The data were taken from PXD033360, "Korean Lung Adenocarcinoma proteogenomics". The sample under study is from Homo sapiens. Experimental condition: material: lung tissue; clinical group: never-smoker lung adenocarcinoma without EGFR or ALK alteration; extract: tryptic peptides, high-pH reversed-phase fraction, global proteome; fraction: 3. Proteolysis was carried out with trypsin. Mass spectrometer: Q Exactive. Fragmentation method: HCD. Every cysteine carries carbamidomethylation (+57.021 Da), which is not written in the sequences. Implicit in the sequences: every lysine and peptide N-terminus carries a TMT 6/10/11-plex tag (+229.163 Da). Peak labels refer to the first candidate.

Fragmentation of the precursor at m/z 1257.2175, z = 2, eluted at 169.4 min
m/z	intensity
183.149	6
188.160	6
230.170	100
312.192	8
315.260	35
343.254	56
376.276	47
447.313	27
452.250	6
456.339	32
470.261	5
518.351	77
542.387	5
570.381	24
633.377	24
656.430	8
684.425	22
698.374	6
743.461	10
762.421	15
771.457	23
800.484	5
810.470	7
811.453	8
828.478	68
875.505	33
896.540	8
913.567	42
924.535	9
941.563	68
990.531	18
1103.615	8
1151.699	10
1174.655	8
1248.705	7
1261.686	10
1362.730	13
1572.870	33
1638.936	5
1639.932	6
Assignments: 376.276 y1 +K; 447.313 y2 +A; 518.351 y3 +A; 633.377 y4 +D; 762.421 y5 +E; 875.505 y6 +L; 990.531 y7 +D; 1103.615 y8 +I; 1174.655 y9 +A; 1261.686 y10 +S; 1362.730 y11 +T; 1572.870 y13 +PI; 343.254 b1 +I; 456.339 b2 +L; 570.381 b3 +N; 684.425 b4 +N; 771.457 b5 +S; 828.478 b6 +G; 941.563 b7 +L; 1151.699 b9 +PI; 1638.936 b14; 810.470 b6-H2O; 811.453 b6-NH3; 924.535 b7-NH3; 315.260 a1; 542.387 a3; 656.430 a4; 743.461 a5; 800.484 a6; 913.567 a7; 1248.705 precursor-NH3 2+; 312.192 int. PIT; 470.261 int. PITSA; 230.170 whole tag; 1639.932 b14 isotope
Rank 1: ILNNSGLPITSAIDLEDAAK (confidence 99%)
Mods: only the fixed ones
Formula: C105[13C]8H191N25[15N]2O36
Monoisotopic mass: 2512.4154 Da
Precursor mass error: +2.0 ppm
Explained intensity: 96%
Bonds covered: 18 of 19
Observed mass: 2512.420 Da
Order not fixed by the main ion series: P8-I9